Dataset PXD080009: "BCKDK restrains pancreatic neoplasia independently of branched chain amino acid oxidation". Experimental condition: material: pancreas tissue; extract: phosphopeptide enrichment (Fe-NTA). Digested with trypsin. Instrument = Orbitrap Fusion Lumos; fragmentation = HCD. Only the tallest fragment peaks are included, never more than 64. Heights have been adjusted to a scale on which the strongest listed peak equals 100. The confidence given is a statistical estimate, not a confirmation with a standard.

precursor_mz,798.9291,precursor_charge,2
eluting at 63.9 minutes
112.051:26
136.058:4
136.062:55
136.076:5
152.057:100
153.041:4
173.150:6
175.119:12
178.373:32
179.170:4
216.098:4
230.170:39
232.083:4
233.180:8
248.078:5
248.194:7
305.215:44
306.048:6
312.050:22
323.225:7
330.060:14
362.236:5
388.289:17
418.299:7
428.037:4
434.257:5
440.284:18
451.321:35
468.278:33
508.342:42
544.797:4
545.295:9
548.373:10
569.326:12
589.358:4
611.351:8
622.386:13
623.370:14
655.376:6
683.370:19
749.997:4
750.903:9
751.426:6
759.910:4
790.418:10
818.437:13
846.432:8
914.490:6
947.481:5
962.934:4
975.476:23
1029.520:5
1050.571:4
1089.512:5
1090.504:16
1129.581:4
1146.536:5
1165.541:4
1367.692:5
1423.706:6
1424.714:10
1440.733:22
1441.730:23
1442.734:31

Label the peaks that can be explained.
451.321: y1
508.342: y2
622.386: y3
751.426: y4
914.490: y5
1129.581: y7
468.278: b1
569.326: b2
683.370: b3
846.432: b4
975.476: b5
1089.512: b6
1146.536: b7
440.284: a1
655.376: a3
818.437: a4
947.481: a5
790.418: precursor-17^2
136.076: Y immonium
305.215: tag ion

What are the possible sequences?
(tmtpro)-YTNYENGK(tmtpro)
Est. probability: 0.99

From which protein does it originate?
Glutathione S-transferase P 1 (Gstp1, P19157), residues 109 to 116.

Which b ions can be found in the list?
b1, b2, b3, b4, b5, b6 and b7.

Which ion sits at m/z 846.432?
m/z 846.432 is due to b4, that is, the first 4 residues (YTNY), charge 1+.